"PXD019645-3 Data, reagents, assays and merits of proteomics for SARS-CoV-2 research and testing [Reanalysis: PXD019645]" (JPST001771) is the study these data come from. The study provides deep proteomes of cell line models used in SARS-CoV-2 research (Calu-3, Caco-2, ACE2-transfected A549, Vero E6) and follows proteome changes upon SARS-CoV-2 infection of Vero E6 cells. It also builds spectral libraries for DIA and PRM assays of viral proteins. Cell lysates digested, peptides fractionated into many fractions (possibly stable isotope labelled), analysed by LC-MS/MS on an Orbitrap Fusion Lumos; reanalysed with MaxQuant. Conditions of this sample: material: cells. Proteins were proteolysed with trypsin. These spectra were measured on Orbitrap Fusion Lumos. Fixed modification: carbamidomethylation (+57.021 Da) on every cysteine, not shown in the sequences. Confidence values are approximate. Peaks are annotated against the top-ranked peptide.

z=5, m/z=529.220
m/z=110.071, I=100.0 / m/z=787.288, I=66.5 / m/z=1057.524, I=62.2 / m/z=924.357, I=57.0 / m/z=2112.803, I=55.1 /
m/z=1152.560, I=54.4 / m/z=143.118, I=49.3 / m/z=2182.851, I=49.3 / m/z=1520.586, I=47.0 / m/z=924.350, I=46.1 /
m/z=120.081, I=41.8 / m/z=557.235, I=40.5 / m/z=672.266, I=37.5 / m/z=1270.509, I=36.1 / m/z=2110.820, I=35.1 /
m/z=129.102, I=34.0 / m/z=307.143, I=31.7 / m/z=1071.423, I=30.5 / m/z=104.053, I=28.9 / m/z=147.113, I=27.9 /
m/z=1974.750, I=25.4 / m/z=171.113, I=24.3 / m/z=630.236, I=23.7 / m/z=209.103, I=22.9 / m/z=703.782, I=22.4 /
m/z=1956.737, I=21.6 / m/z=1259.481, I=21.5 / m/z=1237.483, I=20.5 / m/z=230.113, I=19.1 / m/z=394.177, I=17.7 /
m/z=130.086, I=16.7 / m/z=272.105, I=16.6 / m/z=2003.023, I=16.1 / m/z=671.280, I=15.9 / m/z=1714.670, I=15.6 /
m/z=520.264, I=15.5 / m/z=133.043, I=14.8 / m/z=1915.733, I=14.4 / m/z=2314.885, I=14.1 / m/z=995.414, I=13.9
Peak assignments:
mz,ion
104.053,imm(M)
110.071,imm(H)
120.081,imm(F)
129.102,y1-H2O
130.086,y1-NH3
133.043,imm(C(cam))
143.118,a2
147.113,y1
171.113,b2
209.103,int. AH
230.113,int. AGT
307.143,y2
394.177,y3
557.235,y4
630.236,y10²⁺
672.266,y5
703.782,y11²⁺
787.288,y6
924.350,y7
1071.423,y8
1259.481,y10
1520.586,y12
1714.670,y14
1956.737,y16-H2O
1974.750,y16
2182.851,y18
Best candidate: VAGTMAHEMGHNFGMFHDDYSCK (secure)
Mods: only the fixed ones
Matched intensity: 67%
Backbone bonds with an ion: 15 of 22